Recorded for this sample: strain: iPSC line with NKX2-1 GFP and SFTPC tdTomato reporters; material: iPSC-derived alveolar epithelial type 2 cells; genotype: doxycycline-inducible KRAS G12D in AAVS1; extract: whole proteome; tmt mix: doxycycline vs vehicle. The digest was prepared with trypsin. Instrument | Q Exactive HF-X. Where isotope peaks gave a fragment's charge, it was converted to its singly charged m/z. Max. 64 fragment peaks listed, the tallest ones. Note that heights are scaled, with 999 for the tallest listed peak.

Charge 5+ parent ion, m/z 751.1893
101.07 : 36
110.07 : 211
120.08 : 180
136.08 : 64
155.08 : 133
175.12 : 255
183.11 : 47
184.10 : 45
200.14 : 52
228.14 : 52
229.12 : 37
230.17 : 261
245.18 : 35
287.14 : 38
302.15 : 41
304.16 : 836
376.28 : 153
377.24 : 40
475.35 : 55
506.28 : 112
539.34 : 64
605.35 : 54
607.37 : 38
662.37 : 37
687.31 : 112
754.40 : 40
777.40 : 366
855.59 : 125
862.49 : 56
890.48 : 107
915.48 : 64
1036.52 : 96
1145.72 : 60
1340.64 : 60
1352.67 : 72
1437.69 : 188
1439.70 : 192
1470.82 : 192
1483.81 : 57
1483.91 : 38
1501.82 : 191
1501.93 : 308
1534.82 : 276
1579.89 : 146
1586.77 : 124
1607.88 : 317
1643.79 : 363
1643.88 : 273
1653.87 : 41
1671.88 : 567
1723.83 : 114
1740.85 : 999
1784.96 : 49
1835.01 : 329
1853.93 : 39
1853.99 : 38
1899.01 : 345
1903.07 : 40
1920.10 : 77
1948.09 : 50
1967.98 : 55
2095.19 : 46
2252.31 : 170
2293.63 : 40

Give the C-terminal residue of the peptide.
The residue is arginine (R).

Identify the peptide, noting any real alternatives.
(+229.16)-FEVGDIM(+15.99)LIRDHINLPGFSGQNPLRGPNDER (confidence 99%)

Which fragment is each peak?
1740.85 is y16 | 304.16 is y2 | 1671.88 is b12 | 777.40 is b5 | 1643.79 is y15 | 1899.01 is b14 | 1835.01 is b14-CH4SO | 1607.88 is b12-CH4SO | 1534.82 is b11 | 1643.88 is a12 | 230.17 is tag ion | 175.12 is y1 | 110.07 is immonium H | 1470.82 is b11-CH4SO | 1439.70 is y13 | 120.08 is immonium F | 155.08 is int PG | 1586.77 is y14 | 1723.83 is y16-NH3 | 687.31 is y6 | 506.28 is b2 | 890.48 is b6 | 1036.52 is y9-NH3 | 1352.67 is y12 | 862.49 is a6 | 1967.98 is y18 | 605.35 is b3 | 200.14 is int IN-CO | 228.14 is int IN | 1948.09 is b15-CH4SO | 1784.96 is b13 | 1653.87 is b12-H2O | 302.15 is int PGF | 377.24 is b1 | 1853.93 is y17 | 287.14 is y2-NH3 | 662.37 is b4 | 229.12 is int EV | 101.07 is immonium Q

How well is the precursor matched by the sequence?
Since the calculated m/z is 751.1893, the error works out to -0.1 ppm.

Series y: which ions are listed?
y1, y2, y6, y12, y13, y14, y15, y16, y17 and y18.

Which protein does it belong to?
Purine nucleoside phosphorylase (PNP, P00491), residues 124 to 154.

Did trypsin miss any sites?
The sequence shows 2: after R10 and R25.